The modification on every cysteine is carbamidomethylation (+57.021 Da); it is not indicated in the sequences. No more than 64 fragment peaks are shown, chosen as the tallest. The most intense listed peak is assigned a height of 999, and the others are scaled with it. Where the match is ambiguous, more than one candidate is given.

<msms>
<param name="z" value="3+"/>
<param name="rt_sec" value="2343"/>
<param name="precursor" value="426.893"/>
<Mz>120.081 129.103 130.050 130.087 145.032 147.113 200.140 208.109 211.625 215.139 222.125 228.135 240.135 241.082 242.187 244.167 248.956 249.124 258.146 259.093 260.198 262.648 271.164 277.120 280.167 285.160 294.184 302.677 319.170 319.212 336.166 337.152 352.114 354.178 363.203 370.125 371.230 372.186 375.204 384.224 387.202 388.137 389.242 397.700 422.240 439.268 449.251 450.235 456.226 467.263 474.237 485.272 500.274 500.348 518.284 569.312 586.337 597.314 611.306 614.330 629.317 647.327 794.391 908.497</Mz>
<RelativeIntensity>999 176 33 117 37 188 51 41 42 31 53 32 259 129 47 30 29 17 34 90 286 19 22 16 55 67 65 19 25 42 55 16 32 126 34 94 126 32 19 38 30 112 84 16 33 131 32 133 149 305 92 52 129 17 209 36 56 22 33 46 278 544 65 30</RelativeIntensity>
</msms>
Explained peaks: F immonium at 120.081, y1-18 at 129.103, y1-17 at 130.087, y1 at 147.113, int NL-28 at 200.140, int NL at 228.135, b2-18 at 240.135, int EE-18 at 241.082, y2-18 at 242.187, int FE-28 at 249.124, b2 at 258.146, int EE at 259.093, y2 at 260.198, int FE at 277.120, b3-18 at 354.178, int EEE-18 at 370.125, y3-18 at 371.230, b3 at 372.186, int NLF at 375.204, int EEE at 388.137, y3 at 389.242, y6^2 at 397.700, b4-18 at 467.263, b4 at 485.272, y4-18 at 500.274, y4 at 518.284, b5-18 at 614.330, y5-18 at 629.317, y5 at 647.327, y6 at 794.391
Interpretation: EKNLFEEELK
P(correct): 99%
Mods: none
Elemental formula: C57H91N13O20
Matched intensity: 75%
Cleavages seen: 8 of 9
Organism: Homo sapiens

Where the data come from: Sample organism: Homo sapiens. The enzyme used for digestion was trypsin. The fragmentation method was HCD.